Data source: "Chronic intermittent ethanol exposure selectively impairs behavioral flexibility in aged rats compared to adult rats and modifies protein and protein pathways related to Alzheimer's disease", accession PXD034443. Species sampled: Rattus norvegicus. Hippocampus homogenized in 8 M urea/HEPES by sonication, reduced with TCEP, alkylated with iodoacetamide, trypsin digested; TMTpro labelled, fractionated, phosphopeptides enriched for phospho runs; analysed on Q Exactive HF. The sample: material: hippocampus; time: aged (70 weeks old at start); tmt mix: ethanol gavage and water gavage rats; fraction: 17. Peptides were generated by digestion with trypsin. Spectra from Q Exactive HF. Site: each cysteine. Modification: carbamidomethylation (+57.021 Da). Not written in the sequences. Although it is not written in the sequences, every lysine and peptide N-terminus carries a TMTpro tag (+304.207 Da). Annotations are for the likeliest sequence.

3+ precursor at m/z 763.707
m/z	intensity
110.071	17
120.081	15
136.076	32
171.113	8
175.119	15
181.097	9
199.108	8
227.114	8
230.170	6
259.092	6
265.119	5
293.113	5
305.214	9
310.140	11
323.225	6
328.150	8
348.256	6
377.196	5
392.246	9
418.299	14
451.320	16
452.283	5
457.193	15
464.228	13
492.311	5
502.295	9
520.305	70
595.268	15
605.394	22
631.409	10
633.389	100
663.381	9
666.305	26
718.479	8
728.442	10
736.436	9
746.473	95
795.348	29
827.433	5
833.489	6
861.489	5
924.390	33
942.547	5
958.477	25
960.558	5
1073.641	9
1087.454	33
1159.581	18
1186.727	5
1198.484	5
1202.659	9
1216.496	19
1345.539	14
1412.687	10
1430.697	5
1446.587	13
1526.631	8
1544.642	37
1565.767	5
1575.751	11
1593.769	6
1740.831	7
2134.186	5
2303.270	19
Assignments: 175.119: y1, 377.196: y3, 464.228: y4, 595.268: y5, 666.305: y6, 795.348: y7, 924.390: y8, 1087.454: y9, 1216.496: y10, 1345.539: y11, 1446.587: y12, 392.246: b1, 520.305: b2, 633.389: b3, 746.473: b4, 1202.659: b8, 1198.484: y10-H2O, 502.295: b2-H2O, 492.311: a2, 605.394: a3, 718.479: a4, 171.113: internal PT-CO, 181.097: internal PT-H2O, 199.108: internal PT, 259.092: internal EE, 265.119: internal EY-CO, 293.113: internal EY, 310.140: internal PTE-H2O, 328.150: internal PTE, 452.283: internal QILP, 457.193: internal PTEE, 136.076: imm Y, 305.214: tag ion
Peptide: SQILPTEEYEEAMSAMR (confidence 0.99)
Modifications: only the fixed ones | Elemental formula: C91[13C]7H158N22[15N]2O34S2 | Bonds covered: 15 of 16 | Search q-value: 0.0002 | Protein match: Transmembrane prolyl 4-hydroxylase (P4htm, A6I372) | Protein's organism: Rattus norvegicus | Observed mass: 2288.099 Da | Order not fixed by the main ion series: A15-M16